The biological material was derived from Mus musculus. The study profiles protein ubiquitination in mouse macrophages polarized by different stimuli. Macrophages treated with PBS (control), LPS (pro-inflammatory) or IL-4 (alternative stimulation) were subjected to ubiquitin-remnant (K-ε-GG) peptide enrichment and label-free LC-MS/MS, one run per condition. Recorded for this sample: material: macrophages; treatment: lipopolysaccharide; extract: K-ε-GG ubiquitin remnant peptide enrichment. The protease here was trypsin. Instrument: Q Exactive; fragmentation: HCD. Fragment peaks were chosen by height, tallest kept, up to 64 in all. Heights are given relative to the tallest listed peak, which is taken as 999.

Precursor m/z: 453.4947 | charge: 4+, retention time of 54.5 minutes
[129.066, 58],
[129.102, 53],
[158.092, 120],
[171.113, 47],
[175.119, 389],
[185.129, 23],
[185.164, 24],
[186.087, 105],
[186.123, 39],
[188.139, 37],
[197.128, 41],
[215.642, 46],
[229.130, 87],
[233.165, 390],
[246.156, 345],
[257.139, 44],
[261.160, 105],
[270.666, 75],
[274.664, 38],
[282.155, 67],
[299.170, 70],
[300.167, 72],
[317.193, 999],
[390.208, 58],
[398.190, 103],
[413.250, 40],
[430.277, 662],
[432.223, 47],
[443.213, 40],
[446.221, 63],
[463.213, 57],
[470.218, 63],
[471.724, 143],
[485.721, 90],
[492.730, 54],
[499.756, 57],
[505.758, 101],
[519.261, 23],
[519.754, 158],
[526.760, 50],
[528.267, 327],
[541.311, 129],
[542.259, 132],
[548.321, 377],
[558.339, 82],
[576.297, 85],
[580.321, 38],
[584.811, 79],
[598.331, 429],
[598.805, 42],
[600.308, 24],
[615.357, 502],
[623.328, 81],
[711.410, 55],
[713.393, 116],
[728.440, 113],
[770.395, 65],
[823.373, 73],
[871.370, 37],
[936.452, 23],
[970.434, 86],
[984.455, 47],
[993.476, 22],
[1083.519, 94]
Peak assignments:
175.119  y1 +R
246.156  y2 +A
317.193  y3 +A
430.277  y4 +L
215.642  y4²⁺
558.339  y5 +Q
615.357  y6 +G
728.440  y7 +L
261.160  b2 +LF
984.455  b7
492.730  b7²⁺
1083.519  b8 +V
542.259  b8²⁺
598.805  b9²⁺ +L
158.092  y1-NH3
229.130  y2-NH3
300.167  y3-NH3
413.250  y4-NH3
541.311  y5-NH3
598.331  y6-NH3
711.410  y7-NH3
233.165  a2
171.113  int LG
185.129  int LA
186.087  int GQ
299.170  int LGQ
Top hit: LFDDHK(+114.04)NVLGQLAAR
Estimated confidence: 99%
Mods: a diglycine remnant of ubiquitin on K6
Elemental formula: C79H127N25O24
Error: +0.6 ppm
Share of listed intensity explained: 64%
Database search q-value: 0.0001
Protein: ATP-dependent RNA helicase DHX58 (Dhx58, Q99J87)
Residues: 330-344
Species: Mus musculus
Precursor neutral mass: 1809.950 Da
Stretches of unproven order: L1-F2, D3-N7